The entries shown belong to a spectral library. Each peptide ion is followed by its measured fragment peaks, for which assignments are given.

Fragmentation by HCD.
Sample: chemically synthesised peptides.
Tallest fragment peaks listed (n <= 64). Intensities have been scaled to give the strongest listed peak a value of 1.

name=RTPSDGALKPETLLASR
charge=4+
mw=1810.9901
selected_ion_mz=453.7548
mass, I(rel), Ion
129.1025, 0.127, 
157.1336, 0.031, internal-AL-CO
164.1107, 0.051, 
175.1191, 0.082, y1
185.1282, 0.028, internal-AL
198.6215, 0.031, 
199.1071, 0.033, internal-TP
199.1805, 0.030, 
223.6399, 0.144, y4^2
227.1023, 0.112, internal-PE
242.1866, 0.028, internal-LK
245.1248, 0.039, y2-NH3
258.1565, 0.094, b2
262.1508, 0.161, y2
310.1395, 0.058, internal-PET-H2O
315.1769, 0.029, y3-H2O
328.1505, 0.077, internal-PET
333.1881, 0.954, y3
409.7308, 0.026, 
411.2244, 0.030, 
424.2310, 0.056, b4-H2O
428.2548, 0.032, 
429.2475, 0.024, y4-NH3
438.2354, 0.041, 
441.2361, 0.053, internal-PETL
442.2411, 0.080, b4
443.7538, 0.038, y8^2
444.2491, 0.029, 
446.2721, 1.000, y4
456.2454, 0.111, b13^3
505.2762, 0.032, 
507.8013, 0.046, y9^2
551.3132, 0.075, 
557.2681, 0.150, b5
559.3589, 0.089, y5
564.3437, 0.042, y10^2
567.7994, 0.044, b11-H2O^2
569.3303, 0.086, 
576.8044, 0.140, b11^2
599.8616, 0.031, y11^2
605.3206, 0.027, 
609.3176, 0.071, 
613.3307, 0.052, 
614.2878, 0.129, b6
618.3228, 0.479, b12-H2O^2
627.3281, 0.419, b12^2
628.3500, 0.115, 
628.8737, 0.061, 
661.8621, 0.027, 
665.8608, 0.046, 
669.8721, 0.080, 
674.8651, 0.182, b13-H2O^2
683.8702, 0.286, b13^2
685.3251, 0.100, b7
685.8854, 0.053, y13^2
686.3757, 0.031, 
697.3905, 0.027, 
780.3997, 0.031, b8-H2O
798.4117, 0.231, b8
815.4385, 0.085, 
886.5000, 0.129, y8
926.5060, 0.082, b9
1027.5553, 0.026, 
1039.5929, 0.028, 
How sure: 0.99